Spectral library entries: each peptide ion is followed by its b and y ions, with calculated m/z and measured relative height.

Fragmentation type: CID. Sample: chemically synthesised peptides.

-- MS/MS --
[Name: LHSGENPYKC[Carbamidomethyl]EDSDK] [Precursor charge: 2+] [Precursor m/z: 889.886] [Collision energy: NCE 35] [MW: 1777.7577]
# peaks
251.150,7 <b2>
262.140,1 <y2>
338.182,5 <b3>
349.172,27 <y3>
395.204,4 <b4>
441.187,1 <y7²⁺>
449.706,1 <b8²⁺>
464.199,12 <y4>
524.246,13 <b5>
571.245,2 <y9²⁺>
593.241,10 <y5>
593.769,1 <b10²⁺>
628.267,4 <y10²⁺>
638.289,39 <b6>
658.290,3 <b11²⁺>
692.788,1 <y11²⁺>
715.804,13 <b12²⁺>
721.299,5 <y12²⁺>
735.342,9 <b7>
753.272,36 <y6>
759.320,4 <b13²⁺>
764.815,100 <y13²⁺>
816.833,84 <b14²⁺>
833.344,39 <y14²⁺>
898.405,12 <b8>
1026.500,28 <b9>
1044.430,5 <y8>
1141.483,89 <y9>
1186.531,2 <b10>
1255.526,40 <y10>
1315.574,16 <b11>
1384.568,4 <y11>
1430.600,50 <b12>
1441.590,29 <y12>
1517.633,5 <b13>
1528.622,59 <y13>
1632.659,10 <b14>
1665.681,1 <y14>

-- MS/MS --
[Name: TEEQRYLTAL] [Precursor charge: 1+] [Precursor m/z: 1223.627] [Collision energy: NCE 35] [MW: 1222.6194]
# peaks
360.140,1 <b3>
417.271,1 <y4>
488.199,2 <b4>
580.334,1 <y5>
644.300,16 <b5>
736.435,4 <y6>
807.363,5 <b6>
864.494,100 <y7>
920.447,5 <b7>
993.536,66 <y8>
1021.495,6 <b8>
1092.532,22 <b9>
1122.579,3 <y9>

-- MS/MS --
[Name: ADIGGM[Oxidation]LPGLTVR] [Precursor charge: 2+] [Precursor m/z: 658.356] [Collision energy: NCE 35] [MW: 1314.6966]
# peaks
187.071,1 <b2>
274.187,4 <y2>
300.155,2 <b3>
357.177,3 <b4>
375.235,19 <y3>
378.242,1 <y7²⁺>
414.198,3 <b5>
480.271,1 <y9²⁺>
488.319,5 <y4>
508.781,6 <y10²⁺>
545.341,6 <y5>
561.234,13 <b6>
565.324,51 <y11²⁺>
622.837,2 <y12²⁺>
642.393,100 <y6>
674.318,32 <b7>
755.477,24 <y7>
771.371,2 <b8>
828.392,2 <b9>
902.513,8 <y8>
941.476,13 <b10>
959.534,14 <y9>
1016.556,27 <y10>
1042.524,3 <b11>
1129.640,1 <y11>
1141.592,3 <b12>
1244.667,1 <y12>

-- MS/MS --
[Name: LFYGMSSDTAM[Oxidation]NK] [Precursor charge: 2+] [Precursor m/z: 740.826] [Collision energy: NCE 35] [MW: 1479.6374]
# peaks
261.156,14 <y2>
261.160,14 <b2>
348.155,1 <y6²⁺>
408.191,8 <y3>
424.223,6 <b3>
435.187,1 <y8²⁺>
479.228,9 <y4>
481.245,5 <b4>
500.707,3 <y9²⁺>
529.218,1 <y10²⁺>
580.276,15 <y5>
610.750,100 <y11²⁺>
612.285,24 <b5>
684.284,11 <y12²⁺>
695.303,16 <y6>
699.317,9 <b6>
782.335,31 <y7>
786.349,4 <b7>
869.367,74 <y8>
901.376,9 <b8>
1000.407,18 <y9>
1002.424,6 <b9>
1057.429,50 <y10>
1073.461,6 <b10>
1220.492,48 <y11>
1220.496,48 <b11>
1334.539,3 <b12>
1367.561,1 <y12>

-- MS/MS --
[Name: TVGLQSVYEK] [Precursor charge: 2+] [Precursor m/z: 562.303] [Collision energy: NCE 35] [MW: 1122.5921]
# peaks
201.123,14 <b2>
258.145,5 <b3>
276.155,1 <y2>
313.163,1 <y5²⁺>
371.229,4 <b4>
377.193,1 <y6²⁺>
439.219,8 <y3>
462.245,4 <y8²⁺>
499.287,4 <b5>
511.779,3 <y9²⁺>
538.287,2 <y4>
586.320,1 <b6>
625.319,12 <y5>
685.388,2 <b7>
753.378,20 <y6>
848.451,1 <b8>
866.462,3 <y7>
923.483,100 <y8>
977.494,2 <b9>
1022.552,1 <y9>

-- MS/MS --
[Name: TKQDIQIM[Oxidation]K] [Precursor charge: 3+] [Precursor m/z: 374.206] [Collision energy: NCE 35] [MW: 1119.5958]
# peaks
115.579,1 <b2²⁺>
147.113,4 <y1>
147.578,4 <y2²⁺>
204.120,1 <y3²⁺>
230.150,9 <b2>
293.663,45 <b5²⁺>
294.148,45 <y2>
357.693,39 <b6²⁺>
358.208,20 <b3>
382.205,1 <y6²⁺>
407.232,79 <y3>
414.235,4 <b7²⁺>
446.234,12 <y7²⁺>
473.235,57 <b4>
487.752,6 <b8²⁺>
510.281,6 <y8²⁺>
535.291,100 <y4>
586.320,17 <b5>
648.375,1 <y5>
714.378,3 <b6>
763.402,1 <y6>
827.462,1 <b7>
891.460,1 <y7>

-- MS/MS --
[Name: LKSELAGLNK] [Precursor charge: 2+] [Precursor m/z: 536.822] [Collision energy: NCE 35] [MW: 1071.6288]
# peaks
242.186,14 <b2>
261.156,3 <y2>
329.218,2 <b3>
350.205,1 <b7²⁺>
374.240,1 <y3>
406.747,1 <b8²⁺>
416.232,1 <y8²⁺>
431.261,8 <y4>
458.261,3 <b4>
463.769,1 <b9²⁺>
480.280,17 <y9²⁺>
502.298,10 <y5>
571.345,4 <b5>
615.382,8 <y6>
642.382,5 <b6>
699.404,1 <b7>
744.425,8 <y7>
812.488,6 <b8>
831.457,100 <y8>
926.531,5 <b9>
959.552,1 <y9>

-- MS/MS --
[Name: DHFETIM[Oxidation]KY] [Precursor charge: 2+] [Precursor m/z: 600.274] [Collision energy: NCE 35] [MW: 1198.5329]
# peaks
182.081,10 <y1>
253.093,17 <b2>
265.106,5 <b4²⁺>
310.176,11 <y2>
336.175,2 <y5²⁺>
372.172,6 <b6²⁺>
400.162,14 <b3>
445.689,4 <b7²⁺>
457.212,12 <y3>
509.737,100 <b8²⁺>
529.204,37 <b4>
542.760,31 <y8²⁺>
570.296,20 <y4>
630.252,3 <b5>
671.343,16 <y5>
743.336,8 <b6>
800.386,23 <y6>
890.371,28 <b7>
947.454,30 <y7>
1018.466,8 <b8>

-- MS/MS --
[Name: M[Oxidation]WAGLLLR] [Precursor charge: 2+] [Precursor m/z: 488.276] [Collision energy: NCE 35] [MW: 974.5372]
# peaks
175.119,8 <y1>
286.200,1 <y5²⁺>
288.203,13 <y2>
334.122,43 <b2>
401.287,27 <y3>
405.159,49 <b3>
414.758,1 <y7²⁺>
462.181,4 <b4>
514.371,7 <y4>
571.393,91 <y5>
575.265,8 <b5>
642.430,100 <y6>
688.349,6 <b6>
801.433,6 <b7>
828.509,7 <y7>

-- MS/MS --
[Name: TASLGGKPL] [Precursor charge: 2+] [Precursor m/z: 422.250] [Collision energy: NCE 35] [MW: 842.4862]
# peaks
173.092,33 <b2>
229.155,24 <y2>
236.150,1 <y5²⁺>
260.124,12 <b3>
308.177,1 <b7²⁺>
336.208,18 <y7²⁺>
356.703,10 <b8²⁺>
357.250,4 <y3>
371.727,1 <y8²⁺>
373.208,20 <b4>
414.271,26 <y4>
430.230,3 <b5>
471.293,93 <y5>
487.251,2 <b6>
584.377,25 <y6>
615.346,29 <b7>
671.409,100 <y7>
712.399,1 <b8>
742.446,1 <y8>

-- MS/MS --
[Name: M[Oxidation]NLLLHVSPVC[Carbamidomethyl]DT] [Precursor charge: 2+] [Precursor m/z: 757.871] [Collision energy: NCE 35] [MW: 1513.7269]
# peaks
235.092,1 <y2>
262.086,1 <b2>
369.702,1 <b6²⁺>
375.170,6 <b3>
395.123,25 <y3>
419.236,1 <b7²⁺>
488.254,5 <b4>
494.192,3 <y4>
511.279,1 <b9²⁺>
514.247,1 <y9²⁺>
560.813,3 <b10²⁺>
570.790,2 <y10²⁺>
591.244,89 <y5>
601.338,10 <b5>
627.332,8 <y11²⁺>
640.828,49 <b11²⁺>
678.276,21 <y6>
684.353,21 <y12²⁺>
698.342,43 <b12²⁺>
777.345,2 <y7>
837.465,22 <b7>
914.404,12 <y8>
924.497,100 <b8>
1021.550,4 <b9>
1027.488,10 <y9>
1120.618,44 <b10>
1140.572,10 <y10>
1253.656,2 <y11>
1280.649,2 <b11>
1395.676,1 <b12>

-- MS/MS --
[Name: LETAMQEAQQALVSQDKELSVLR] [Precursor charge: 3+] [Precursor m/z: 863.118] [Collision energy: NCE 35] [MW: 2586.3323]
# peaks
243.134,1 <b2>
288.203,1 <y2>
294.197,1 <y5²⁺>
344.182,3 <b3>
387.271,1 <y3>
415.219,3 <b4>
422.766,1 <y7²⁺>
474.303,1 <y4>
480.280,1 <y8²⁺>
544.309,3 <y9²⁺>
546.259,5 <b5>
587.825,15 <y10²⁺>
637.359,10 <y11²⁺>
674.318,4 <b6>
693.901,6 <y12²⁺>
716.430,3 <y6>
729.420,6 <y13²⁺>
793.449,13 <y14²⁺>
803.360,4 <b7>
844.525,9 <y7>
857.478,1 <y15²⁺>
874.398,1 <b8>
892.997,48 <y16²⁺>
957.518,75 <y17²⁺>
959.552,3 <y8>
1000.983,1 <b18²⁺>
1002.456,2 <b9>
1021.547,100 <y18²⁺>
1057.525,1 <b19²⁺>
1087.068,74 <y19²⁺>
1087.611,74 <y9>
1101.041,1 <b20²⁺>
1122.586,45 <y20²⁺>
1130.515,2 <b10>
1150.576,1 <b21²⁺>
1173.110,81 <y21²⁺>
1201.552,1 <b11>
1207.118,1 <b22²⁺>
1237.631,3 <y22²⁺>
1273.711,1 <y11>
1314.636,2 <b12>
1386.795,1 <y12>
1413.704,3 <b13>
1457.832,1 <y13>
1500.736,1 <b14>
1585.891,1 <y14>
1628.795,1 <b15>
1743.822,1 <b16>
1871.917,1 <b17>

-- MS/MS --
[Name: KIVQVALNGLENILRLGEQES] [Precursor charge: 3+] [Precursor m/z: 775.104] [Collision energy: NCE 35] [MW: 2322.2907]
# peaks
235.092,1 <y2>
235.160,1 <b4²⁺>
242.186,1 <b2>
284.694,1 <b5²⁺>
320.213,1 <b6²⁺>
341.255,2 <b3>
363.151,4 <y3>
376.755,1 <b7²⁺>
466.246,1 <y8²⁺>
469.313,1 <b4>
492.194,5 <y4>
522.788,1 <y9²⁺>
549.215,10 <y5>
568.382,3 <b5>
579.809,1 <y10²⁺>
583.351,3 <b11²⁺>
639.419,4 <b6>
640.372,13 <b12²⁺>
644.331,8 <y11²⁺>
662.299,23 <y6>
696.914,23 <b13²⁺>
729.383,2 <y13²⁺>
752.503,5 <b7>
753.456,24 <b14²⁺>
786.405,1 <y14²⁺>
818.400,16 <y7>
831.507,100 <b15²⁺>
842.947,1 <y15²⁺>
866.546,2 <b8>
878.465,1 <y16²⁺>
888.049,83 <b16²⁺>
916.559,58 <b17²⁺>
923.567,2 <b9>
928.000,1 <y17²⁺>
931.484,18 <y8>
981.081,68 <b18²⁺>
1036.651,5 <b10>
1041.563,1 <y19²⁺>
1045.110,50 <b19²⁺>
1098.105,1 <y20²⁺>
1109.631,5 <b20²⁺>
1158.611,1 <y10>
1165.694,2 <b11>
1279.737,1 <b12>
1287.654,1 <y11>
1392.821,1 <b13>
1457.759,1 <y13>
1505.905,1 <b14>
1684.886,1 <y15>

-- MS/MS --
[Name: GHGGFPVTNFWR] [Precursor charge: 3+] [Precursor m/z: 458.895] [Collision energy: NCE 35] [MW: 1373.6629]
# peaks
155.069,1 <b4²⁺>
175.119,2 <y1>
181.103,1 <y2²⁺>
195.088,6 <b2>
228.603,1 <b5²⁺>
252.109,1 <b3>
254.637,2 <y3²⁺>
277.130,74 <b6²⁺>
309.131,1 <b4>
311.658,11 <y4²⁺>
326.664,100 <b7²⁺>
361.198,17 <y2>
362.182,69 <y5²⁺>
377.188,56 <b8²⁺>
411.716,2 <y6²⁺>
434.209,16 <b9²⁺>
456.199,1 <b5>
460.243,1 <y7²⁺>
508.267,49 <y3>
533.777,1 <y8²⁺>
553.252,5 <b6>
562.288,1 <y9²⁺>
590.799,1 <y10²⁺>
600.783,6 <b11²⁺>
622.310,30 <y4>
652.320,34 <b7>
659.328,1 <y11²⁺>
723.357,71 <y5>
753.368,4 <b8>
822.426,2 <y6>
867.411,1 <b9>
919.478,1 <y7>
1014.479,1 <b10>